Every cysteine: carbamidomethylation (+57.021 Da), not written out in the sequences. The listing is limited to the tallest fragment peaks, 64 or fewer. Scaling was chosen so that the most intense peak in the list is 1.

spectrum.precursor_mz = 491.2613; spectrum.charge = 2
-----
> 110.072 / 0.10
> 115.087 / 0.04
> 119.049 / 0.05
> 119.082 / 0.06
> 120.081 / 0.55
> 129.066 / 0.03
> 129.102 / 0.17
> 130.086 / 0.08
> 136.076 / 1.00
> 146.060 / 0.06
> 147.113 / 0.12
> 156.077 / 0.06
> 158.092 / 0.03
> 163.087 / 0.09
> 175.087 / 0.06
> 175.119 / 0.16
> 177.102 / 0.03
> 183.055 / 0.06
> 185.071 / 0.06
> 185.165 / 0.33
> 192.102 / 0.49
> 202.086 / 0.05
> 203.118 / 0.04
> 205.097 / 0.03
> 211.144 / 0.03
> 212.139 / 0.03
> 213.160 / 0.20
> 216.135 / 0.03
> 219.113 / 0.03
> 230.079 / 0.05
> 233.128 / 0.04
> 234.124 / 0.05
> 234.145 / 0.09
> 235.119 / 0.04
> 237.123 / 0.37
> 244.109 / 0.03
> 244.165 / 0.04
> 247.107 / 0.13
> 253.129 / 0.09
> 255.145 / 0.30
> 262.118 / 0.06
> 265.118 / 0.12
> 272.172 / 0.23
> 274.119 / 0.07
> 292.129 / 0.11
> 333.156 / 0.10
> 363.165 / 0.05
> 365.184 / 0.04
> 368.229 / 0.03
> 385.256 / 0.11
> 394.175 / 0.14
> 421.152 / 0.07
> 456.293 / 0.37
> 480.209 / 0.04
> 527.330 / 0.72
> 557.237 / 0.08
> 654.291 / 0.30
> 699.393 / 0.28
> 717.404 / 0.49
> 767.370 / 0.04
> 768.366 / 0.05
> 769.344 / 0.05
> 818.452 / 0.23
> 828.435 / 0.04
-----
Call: YTW(+3.99)AALPR, good
Calculated monoisotopic mass: 980.5080 Da
Intensity explained: 52%
Backbone bonds with an ion: 7 of 7
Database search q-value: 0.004
Measured neutral mass: 980.508 Da
Residues whose order the peaks leave open: none
Annotated peaks:
m/z 136.076: imm(Y)
m/z 527.330: y(5)
m/z 717.404: y(6)
m/z 237.123: a(2)
m/z 456.293: y(4)
m/z 255.145: y(2)-NH3
m/z 272.172: y(2)
m/z 818.452: y(7)
m/z 175.119: y(1)
m/z 247.107: b(2)-H2O
m/z 265.118: b(2)
m/z 292.129: internal-TW(+3.99)
m/z 385.256: y(3)
m/z 333.156: internal-W(+3.99)AA
m/z 274.119: internal-TW(+3.99)-H2O
m/z 262.118: internal-W(+3.99)A
m/z 234.124: internal-W(+3.99)A-CO
m/z 363.165: internal-TW(+3.99)A
m/z 368.229: y(3)-NH3
m/z 158.092: y(1)-NH3
m/z 211.144: internal-LP

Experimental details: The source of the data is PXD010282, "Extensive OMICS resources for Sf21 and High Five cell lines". The study covers Spodoptera frugiperda and Trichoplusia ni. Experimental condition: strain: Sf21; material: cells; extract: tryptic peptides, high pH reversed-phase prefractionated; method: MaxQuant Andromeda peak list, HCD FTMS. Proteolysis: trypsin. Fragments with a clear isotope pattern were recalculated as singly charged ions.